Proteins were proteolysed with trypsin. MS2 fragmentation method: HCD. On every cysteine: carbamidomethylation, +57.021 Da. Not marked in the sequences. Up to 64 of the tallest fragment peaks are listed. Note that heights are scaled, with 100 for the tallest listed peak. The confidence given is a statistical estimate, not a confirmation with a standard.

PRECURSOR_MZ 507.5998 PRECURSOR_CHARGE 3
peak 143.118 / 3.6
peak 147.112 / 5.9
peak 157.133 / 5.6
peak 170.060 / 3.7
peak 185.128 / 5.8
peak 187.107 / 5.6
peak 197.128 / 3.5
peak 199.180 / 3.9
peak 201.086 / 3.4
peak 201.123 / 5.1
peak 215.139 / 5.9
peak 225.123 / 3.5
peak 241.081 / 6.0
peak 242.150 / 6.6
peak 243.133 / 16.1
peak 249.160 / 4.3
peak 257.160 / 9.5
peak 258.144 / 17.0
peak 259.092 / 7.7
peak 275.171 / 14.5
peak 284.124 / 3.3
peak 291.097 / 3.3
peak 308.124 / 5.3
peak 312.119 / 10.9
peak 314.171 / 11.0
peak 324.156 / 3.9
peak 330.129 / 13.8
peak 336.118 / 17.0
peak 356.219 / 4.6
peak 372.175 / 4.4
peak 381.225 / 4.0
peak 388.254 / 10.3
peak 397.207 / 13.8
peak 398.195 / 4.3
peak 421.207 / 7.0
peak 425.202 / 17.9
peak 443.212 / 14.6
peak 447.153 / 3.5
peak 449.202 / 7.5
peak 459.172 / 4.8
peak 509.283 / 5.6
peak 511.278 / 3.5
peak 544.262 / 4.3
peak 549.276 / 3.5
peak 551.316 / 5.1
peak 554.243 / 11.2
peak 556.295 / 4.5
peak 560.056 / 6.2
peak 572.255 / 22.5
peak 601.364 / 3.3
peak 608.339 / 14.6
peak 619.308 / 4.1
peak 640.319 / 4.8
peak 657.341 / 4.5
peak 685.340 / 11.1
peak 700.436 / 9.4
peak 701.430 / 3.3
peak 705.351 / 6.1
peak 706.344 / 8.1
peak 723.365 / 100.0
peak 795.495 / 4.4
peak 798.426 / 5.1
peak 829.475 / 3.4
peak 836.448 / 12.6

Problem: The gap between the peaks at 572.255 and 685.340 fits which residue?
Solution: The gap is 113.085, which matches leucine or isoleucine (L/I), residue mass 113.084.

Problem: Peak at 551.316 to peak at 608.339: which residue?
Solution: The peaks are 57.023 apart, matching glycine (G) with residue mass 57.021.

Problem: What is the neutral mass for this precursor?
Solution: In daltons, 1519.778, from (m/z − 1.00728) × 3.

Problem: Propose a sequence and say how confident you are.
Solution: EEALELIN(+0.98)GYIQK 99%

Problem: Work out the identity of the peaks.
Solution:
* 147.112 = y1
* 157.133 = internal AL-CO
* 185.128 = internal AL
* 201.086 = internal EA
* 215.139 = internal LE-CO
* 225.123 = internal LE-H2O
* 241.081 = b2-H2O
* 242.150 = internal IQ
* 243.133 = internal LE
* 257.160 = y2-H2O
* 258.144 = y2-NH3
* 259.092 = b2
* 275.171 = y2
* 312.119 = b3-H2O
* 314.171 = internal EAL
* 330.129 = b3
* 336.118 = internal N(+0.98)GY
* 356.219 = internal LEL
* 388.254 = y3
* 425.202 = b4-H2O
* 443.212 = b4
* 449.202 = internal IN(+0.98)GY
* 544.262 = a5
* 551.316 = y4
* 554.243 = b5-H2O
* 572.255 = b5
* 608.339 = y5
* 657.341 = a6
* 685.340 = b6
* 706.344 = y6-NH3
* 723.365 = y6
* 798.426 = b7
* 836.448 = y7

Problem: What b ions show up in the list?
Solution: b2, b3, b4, b5, b6 and b7.

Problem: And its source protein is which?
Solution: Peptidyl-prolyl cis-trans isomerase NIMA-interacting 1 (PIN1, Q13526), residues 83 to 95.